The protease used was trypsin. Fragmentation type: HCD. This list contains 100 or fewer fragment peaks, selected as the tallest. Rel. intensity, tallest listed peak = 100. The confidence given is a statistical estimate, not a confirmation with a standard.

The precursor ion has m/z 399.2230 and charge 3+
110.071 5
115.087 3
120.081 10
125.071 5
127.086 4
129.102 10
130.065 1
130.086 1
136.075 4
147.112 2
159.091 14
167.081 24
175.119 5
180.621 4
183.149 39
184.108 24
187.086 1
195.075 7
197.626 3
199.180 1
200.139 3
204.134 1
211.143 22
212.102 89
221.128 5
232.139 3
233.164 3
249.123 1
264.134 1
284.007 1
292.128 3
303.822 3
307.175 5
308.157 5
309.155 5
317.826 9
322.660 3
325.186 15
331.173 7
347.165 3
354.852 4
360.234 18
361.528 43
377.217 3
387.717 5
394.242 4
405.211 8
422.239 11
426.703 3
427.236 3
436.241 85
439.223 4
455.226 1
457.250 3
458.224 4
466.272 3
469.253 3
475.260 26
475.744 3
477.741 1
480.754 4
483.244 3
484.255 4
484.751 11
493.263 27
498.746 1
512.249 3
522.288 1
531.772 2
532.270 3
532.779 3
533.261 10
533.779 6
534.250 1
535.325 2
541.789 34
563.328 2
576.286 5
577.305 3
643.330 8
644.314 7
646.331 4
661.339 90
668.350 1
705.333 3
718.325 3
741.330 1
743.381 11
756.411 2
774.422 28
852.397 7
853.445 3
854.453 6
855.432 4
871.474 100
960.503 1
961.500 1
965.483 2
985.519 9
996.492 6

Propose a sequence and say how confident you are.
LPNPLWDRGK
Posterior probability: 99%

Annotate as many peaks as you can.
129.102,y1-H2O+
130.086,y1-NH3+
147.112,y1+
159.091,immonium W
180.621,y3++
183.149,a2+
184.108,internal-PN-CO
204.134,y2+
211.143,b2+
212.102,internal-PN
307.175,b3-H2O+
308.157,b3-NH3+
309.155,internal-PNP
322.660,y5-NH3++
325.186,b3+
331.173,y5++
360.234,y3+
361.528,y9+++
387.717,y6++
394.242,a4+
405.211,b4-NH3+
422.239,b4+
427.236,y7-H2O++
436.241,y7++
457.250,y4-H2O+
475.260,y4+
484.255,y8-H2O++
484.751,y8-NH3++
493.263,y8++
512.249,internal-PLWD
532.779,y9-H2O++
535.325,b5+
541.789,y9++
643.330,y5-H2O+
644.314,y5-NH3+
661.339,y5+
668.350,internal-PLWDR
756.411,y6-H2O+
774.422,y6+
854.453,y7-NH3+
871.474,y7+
985.519,y8+